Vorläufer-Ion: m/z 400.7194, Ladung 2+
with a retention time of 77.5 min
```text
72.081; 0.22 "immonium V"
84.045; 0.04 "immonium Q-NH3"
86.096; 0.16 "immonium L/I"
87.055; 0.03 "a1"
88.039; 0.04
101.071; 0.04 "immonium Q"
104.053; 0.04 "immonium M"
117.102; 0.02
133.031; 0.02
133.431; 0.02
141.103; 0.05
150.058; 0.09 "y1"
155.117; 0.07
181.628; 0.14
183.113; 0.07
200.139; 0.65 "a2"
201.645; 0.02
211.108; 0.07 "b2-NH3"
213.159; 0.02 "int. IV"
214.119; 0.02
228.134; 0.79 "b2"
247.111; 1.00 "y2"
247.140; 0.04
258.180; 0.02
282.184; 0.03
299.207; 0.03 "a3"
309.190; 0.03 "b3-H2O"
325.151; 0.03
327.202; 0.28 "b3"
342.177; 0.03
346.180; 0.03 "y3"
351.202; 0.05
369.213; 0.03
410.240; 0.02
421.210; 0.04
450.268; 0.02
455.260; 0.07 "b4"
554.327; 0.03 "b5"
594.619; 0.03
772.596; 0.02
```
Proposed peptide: NIVQVPM
How sure: 0.95
Molecular formula: C35H61N9O10S
Calculated monoisotopic mass: 799.4262 Da
Mass error: -2.4 ppm
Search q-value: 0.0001
Measured neutral mass: 799.424 Da
Specificity: one end was not made by the enzyme

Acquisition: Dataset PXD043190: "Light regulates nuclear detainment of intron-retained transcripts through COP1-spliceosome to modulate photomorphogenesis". The material is from Arabidopsis thaliana. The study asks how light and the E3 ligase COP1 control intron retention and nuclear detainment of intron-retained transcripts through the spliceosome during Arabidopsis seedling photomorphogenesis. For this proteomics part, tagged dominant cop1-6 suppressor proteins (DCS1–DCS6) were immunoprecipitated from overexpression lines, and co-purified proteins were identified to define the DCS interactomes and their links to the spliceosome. The sample: genotype: DCS1 overexpression (YFP tag); treatment: immunoprecipitation bait DCS1 (YFP tag). Enzyme: trypsin. MS/MS on Orbitrap Fusion, fragmentation by HCD.